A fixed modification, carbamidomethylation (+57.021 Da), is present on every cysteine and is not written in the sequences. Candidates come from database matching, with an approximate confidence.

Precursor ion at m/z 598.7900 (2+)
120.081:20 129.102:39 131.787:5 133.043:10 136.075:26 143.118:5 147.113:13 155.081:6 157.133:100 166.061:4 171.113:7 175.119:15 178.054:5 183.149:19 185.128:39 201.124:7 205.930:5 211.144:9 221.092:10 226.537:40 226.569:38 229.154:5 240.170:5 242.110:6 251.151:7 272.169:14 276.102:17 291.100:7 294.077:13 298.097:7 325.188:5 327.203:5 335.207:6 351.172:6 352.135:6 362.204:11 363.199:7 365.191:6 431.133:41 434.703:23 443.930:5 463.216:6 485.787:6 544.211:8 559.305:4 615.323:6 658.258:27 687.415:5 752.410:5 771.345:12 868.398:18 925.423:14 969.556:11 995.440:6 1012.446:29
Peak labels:
mz,ion
294.077,y_2 +CD
431.133,y_3 +H
544.211,y_4 +I
658.258,y_5 +N
771.345,y_6 +I
868.398,y_7 +P
434.703,y_7 2+
925.423,y_8 +G
463.216,y_8 2+
1012.446,y_9 +S
185.128,b_2 +AL
995.440,y_9-NH3
157.133,a_2
155.081,internal GP
183.149,internal PI-CO
201.124,internal LS
211.144,internal PI
251.151,internal IH
298.097,internal HC
325.188,internal PIN
365.191,internal NIH
133.043,imm(C(cam))
ID: ALSGPINIHCD
ID confidence: confident
PTMs: only the fixed ones
Chemical formula: C50H81N15O17S
Monoisotopic mass: 1195.5656 Da
Precursor mass error: -0.1 ppm
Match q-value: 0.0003
Specificity: one end was not made by the enzyme

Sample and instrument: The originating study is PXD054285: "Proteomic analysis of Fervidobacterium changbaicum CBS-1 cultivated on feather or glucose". Sample from Fervidobacterium changbaicum. Conditions of this sample: strain: CBS-1; genome: CP026721. The proteins were cleaved with trypsin. Mass spectrometer used: Orbitrap Exploris 480.